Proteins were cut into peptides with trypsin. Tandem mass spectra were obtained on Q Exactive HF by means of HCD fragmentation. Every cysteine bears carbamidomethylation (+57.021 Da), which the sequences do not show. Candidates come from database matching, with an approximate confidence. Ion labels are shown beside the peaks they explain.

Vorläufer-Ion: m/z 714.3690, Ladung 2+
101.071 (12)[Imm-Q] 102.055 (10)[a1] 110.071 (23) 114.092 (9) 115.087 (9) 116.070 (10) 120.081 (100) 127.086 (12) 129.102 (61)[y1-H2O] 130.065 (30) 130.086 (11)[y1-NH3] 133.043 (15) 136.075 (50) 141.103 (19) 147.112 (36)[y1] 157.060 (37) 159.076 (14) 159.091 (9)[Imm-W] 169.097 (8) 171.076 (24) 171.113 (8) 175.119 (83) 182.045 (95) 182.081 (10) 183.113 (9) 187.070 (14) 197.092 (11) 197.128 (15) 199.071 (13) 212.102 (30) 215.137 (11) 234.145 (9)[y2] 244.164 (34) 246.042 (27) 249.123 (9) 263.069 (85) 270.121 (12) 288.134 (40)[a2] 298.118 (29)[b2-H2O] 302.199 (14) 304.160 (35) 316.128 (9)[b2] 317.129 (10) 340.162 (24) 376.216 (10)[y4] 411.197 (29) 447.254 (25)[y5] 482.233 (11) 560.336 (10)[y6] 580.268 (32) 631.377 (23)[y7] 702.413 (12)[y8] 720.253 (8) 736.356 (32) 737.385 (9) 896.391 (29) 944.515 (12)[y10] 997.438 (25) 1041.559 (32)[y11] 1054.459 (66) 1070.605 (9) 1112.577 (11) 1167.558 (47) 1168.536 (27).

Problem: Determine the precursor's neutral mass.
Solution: Using (m/z − 1.00728) × 2, the mass is 1426.723 Da.

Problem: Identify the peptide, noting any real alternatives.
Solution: EWAPNQAALAAASK, 99%
Apparently also in the isolation window: DM[Oxidation]LGTCGVFEER, charge 2, m/z 715.31; its peaks: y1 (175.12) | b2 (263.07) | y2 (304.16) | y4 (580.27) | y6 (736.36) | y7 (896.39) | y8 (997.44) | y9 (1054.46)